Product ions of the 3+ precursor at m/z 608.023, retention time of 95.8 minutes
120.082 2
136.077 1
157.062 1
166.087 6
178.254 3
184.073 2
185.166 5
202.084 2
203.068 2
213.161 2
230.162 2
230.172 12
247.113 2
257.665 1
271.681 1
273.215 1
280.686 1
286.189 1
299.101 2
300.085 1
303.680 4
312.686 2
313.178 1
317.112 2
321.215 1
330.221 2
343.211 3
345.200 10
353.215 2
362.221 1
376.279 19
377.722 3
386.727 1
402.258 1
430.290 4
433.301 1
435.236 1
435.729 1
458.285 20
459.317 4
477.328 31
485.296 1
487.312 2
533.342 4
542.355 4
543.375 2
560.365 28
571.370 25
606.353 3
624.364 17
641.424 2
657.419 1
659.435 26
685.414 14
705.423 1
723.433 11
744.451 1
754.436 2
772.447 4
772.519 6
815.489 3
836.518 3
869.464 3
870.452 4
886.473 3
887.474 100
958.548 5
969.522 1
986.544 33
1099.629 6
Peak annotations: {"b6": 887.474, "b7": 986.544, "y2": 477.328, "y3-CH4SO": 560.365, "y4-CH4SO": 659.435, "b3": 571.370, "b2": 458.285, "y1": 376.279, "y3": 624.364, "b4": 685.414, "cleaved tag": 230.172, "y4": 723.433, "b1": 345.200, "b8": 1099.629, "y5-CH4SO": 772.519, "a7": 958.548, "internal VI-CO": 185.166, "y3-H2O 2+": 303.680, "y2-H2O": 459.317, "b5": 772.447, "b6-NH3": 870.452, "a2": 430.290, "b6-H2O": 869.464, "y3-H2O": 606.353, "y5": 836.518, "internal NS-H2O": 184.073, "internal VI": 213.161, "internal NSD": 317.112, "y4-CH4SO 2+": 330.221, "y3 2+": 312.686, "internal VM[+15.9949]": 247.113, "internal NSD-H2O": 299.101, "y2-H2O 2+": 230.162, "internal SD": 203.068, "a3": 543.375, "b5-H2O": 754.436, "y4-H2O 2+": 353.215, "internal NS": 202.084, "y4-H2O": 705.423, "a4": 657.419, "y3-CH4SO 2+": 280.686, "y4 2+": 362.221, "b7-NH3": 969.522, "a5": 744.451}
Candidates, best first:
#1 [+229.1629]-DLLNSDVIVM[+15.9949]TK[+229.1629], probability 99%
Mods: a TMT 6/10/11-plex tag on the N-terminus, oxidation on M10 and a TMT 6/10/11-plex tag on K12
Intensity explained: 89%
Backbone bonds with an ion: 11 of 11
Source protein: Large ribosomal subunit protein uL4 (rplD, B8G1W7)
Position in protein: 185-196
Measured neutral mass: 1821.047 Da
Termini: one end was not made by the enzyme
Stretches of unproven order: none

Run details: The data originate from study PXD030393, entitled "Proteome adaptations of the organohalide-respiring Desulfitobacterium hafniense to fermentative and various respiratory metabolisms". Taxon: Desulfitobacterium hafniense DCB-2. Recorded for this sample: strain: DCB-2; material: cells; extract: OFF-Gel peptide fraction; fraction: 01. The digesting enzyme was trypsin. For these measurements the instrument was Orbitrap Fusion Lumos and fragmentation was done by HCD.